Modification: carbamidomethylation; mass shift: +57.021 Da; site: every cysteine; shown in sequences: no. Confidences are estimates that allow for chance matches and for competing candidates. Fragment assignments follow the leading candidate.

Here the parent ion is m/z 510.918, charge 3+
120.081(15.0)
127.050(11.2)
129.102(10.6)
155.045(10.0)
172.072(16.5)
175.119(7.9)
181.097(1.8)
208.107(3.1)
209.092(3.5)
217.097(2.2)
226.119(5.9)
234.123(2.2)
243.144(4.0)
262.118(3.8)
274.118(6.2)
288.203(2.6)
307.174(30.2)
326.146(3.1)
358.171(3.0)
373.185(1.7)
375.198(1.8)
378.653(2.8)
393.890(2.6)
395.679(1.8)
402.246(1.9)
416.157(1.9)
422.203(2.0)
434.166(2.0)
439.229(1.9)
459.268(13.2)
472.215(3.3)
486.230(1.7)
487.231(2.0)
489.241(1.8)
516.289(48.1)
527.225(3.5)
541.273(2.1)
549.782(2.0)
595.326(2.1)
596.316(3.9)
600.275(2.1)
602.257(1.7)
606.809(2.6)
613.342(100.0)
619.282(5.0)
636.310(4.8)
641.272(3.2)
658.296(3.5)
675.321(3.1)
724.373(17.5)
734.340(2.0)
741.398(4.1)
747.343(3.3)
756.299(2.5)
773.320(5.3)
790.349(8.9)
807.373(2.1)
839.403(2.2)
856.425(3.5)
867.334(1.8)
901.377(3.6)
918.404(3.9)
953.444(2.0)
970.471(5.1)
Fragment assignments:
mz,ion
175.119,y1+ +R
288.203,y2+ +L
402.246,y3+ +N
459.268,y4+ +G
516.289,y5+ +G
613.342,y6+ +P
307.174,y6++
741.398,y7+ +Q
856.425,y8+ +D
970.471,y9+ +N
549.782,y10++ +K
606.809,y11++ +N
172.072,b2+ +GN
675.321,b6+
790.349,b7+ +D
395.679,b7++
918.404,b8+ +Q
596.316,y6-NH3+
724.373,y7-NH3+
839.403,y8-NH3+
953.444,y9-NH3+
541.273,y10-NH3++
155.045,b2-NH3+
416.157,b4-NH3+
658.296,b6-NH3+
773.320,b7-NH3+
901.377,b8-NH3+
226.119,internal QP
234.123,internal NF-CO
243.144,internal NK
262.118,internal NF
326.146,internal PGGN
358.171,internal KND
439.229,internal PGGNL
472.215,internal NKND
486.230,internal KNDQ
120.081,imm. F
Call: GNFNKNDQPGGNLR
Match confidence: 0.99
Mods: none
Matched intensity: 80%
Cleavages seen: 12 of 13
Observed mass: 1529.732 Da

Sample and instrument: Proteins were subjected to digestion with trypsin. These spectra were measured on Orbitrap Fusion.